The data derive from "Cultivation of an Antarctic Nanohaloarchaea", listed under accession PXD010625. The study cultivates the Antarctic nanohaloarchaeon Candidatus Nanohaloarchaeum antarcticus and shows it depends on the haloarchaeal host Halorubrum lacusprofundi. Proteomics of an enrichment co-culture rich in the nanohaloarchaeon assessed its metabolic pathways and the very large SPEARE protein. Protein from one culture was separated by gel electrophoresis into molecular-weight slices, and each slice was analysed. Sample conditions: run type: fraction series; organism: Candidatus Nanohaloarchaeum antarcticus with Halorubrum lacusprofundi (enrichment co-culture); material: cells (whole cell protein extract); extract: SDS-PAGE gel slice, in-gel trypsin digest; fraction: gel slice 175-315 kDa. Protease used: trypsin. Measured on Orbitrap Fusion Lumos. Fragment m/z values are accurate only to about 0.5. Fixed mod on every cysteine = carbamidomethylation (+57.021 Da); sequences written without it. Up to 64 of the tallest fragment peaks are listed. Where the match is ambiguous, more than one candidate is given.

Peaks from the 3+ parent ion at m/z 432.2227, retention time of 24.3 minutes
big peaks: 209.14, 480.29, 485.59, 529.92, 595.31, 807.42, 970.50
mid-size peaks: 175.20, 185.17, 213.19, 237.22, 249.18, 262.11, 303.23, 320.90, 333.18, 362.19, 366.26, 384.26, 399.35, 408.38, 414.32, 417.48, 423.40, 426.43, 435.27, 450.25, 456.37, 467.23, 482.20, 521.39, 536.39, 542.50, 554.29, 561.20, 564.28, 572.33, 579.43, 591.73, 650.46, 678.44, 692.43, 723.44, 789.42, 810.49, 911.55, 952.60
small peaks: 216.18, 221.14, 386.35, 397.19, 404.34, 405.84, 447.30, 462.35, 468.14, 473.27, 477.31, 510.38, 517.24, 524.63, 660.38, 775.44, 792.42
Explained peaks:
175.20 → y1
209.14 → a2
237.22 → b2
262.11 → y2
333.18 → y3
362.19 → y6²⁺
366.26 → b3-H2O
384.26 → b3
399.35 → b7-H2O²⁺
405.84 → y7²⁺
408.38 → b7²⁺
426.43 → precursor-H2O³⁺
447.30 → y8-H2O²⁺
456.37 → y8²⁺
462.35 → y4-H2O
467.23 → b4-H2O
468.14 → b4-H2O iso1
480.29 → y4
517.24 → b9²⁺
529.92 → y9²⁺
554.29 → b5-H2O
572.33 → b5
579.43 → y10²⁺
595.31 → y5
723.44 → y6
792.42 → y7-H2O
810.49 → y7
911.55 → y8
Candidate: HVFTSKDFASR, 99%
Precursor error: -0.2 ppm
Share of listed intensity explained: 58%
Bonds covered: 10 of 10
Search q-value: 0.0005
Residues the ladder does not order: none